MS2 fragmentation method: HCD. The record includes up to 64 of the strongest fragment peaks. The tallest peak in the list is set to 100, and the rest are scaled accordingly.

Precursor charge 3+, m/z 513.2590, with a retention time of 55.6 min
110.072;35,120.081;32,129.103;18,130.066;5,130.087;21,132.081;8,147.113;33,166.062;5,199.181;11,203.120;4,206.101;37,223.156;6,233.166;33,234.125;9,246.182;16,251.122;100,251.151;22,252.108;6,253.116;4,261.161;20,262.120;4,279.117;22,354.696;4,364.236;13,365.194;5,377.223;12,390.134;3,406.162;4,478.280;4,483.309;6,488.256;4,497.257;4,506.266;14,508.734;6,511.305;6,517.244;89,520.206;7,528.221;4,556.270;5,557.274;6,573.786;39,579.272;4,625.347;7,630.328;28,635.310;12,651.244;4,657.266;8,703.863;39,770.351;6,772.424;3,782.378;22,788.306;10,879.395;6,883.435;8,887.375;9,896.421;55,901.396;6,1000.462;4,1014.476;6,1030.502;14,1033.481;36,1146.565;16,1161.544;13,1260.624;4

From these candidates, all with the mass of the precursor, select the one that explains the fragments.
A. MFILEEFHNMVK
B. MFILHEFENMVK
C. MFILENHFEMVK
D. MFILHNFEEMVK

D, MFILHNFEEMVK. Matching b and y ions: 11 for A, 12 for B, 12 for C and 15 for D.

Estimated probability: 0.99
Fragment ions: 147.113 y1 +K; 246.182 y2 +V; 377.223 y3 +M; 506.266 y4 +E; 635.310 y5 +E; 782.378 y6 +F; 896.421 y7 +N; 1033.481 y8 +H; 517.244 y8^2; 1146.565 y9 +L; 573.786 y9^2; 630.328 y10^2 +I; 703.863 y11^2 +F; 279.117 b2 +MF; 1161.544 b9; 129.103 y1-H2O; 130.087 y1-NH3; 488.256 y4-H2O; 879.395 y7-NH3; 508.734 y8-NH3^2; 251.122 a2; 223.156 internal LH-CO; 233.166 internal FI-CO; 234.125 internal NF-CO; 251.151 internal LH; 252.108 internal HN; 261.161 internal FI; 262.120 internal NF; 364.236 internal ILH; 365.194 internal LHN; 390.134 internal EEM; 406.162 internal FEE; 478.280 internal ILHN; 511.305 internal FILH; 520.206 internal NFEE; 528.221 internal HNFE; 110.072 imm H; 120.081 imm F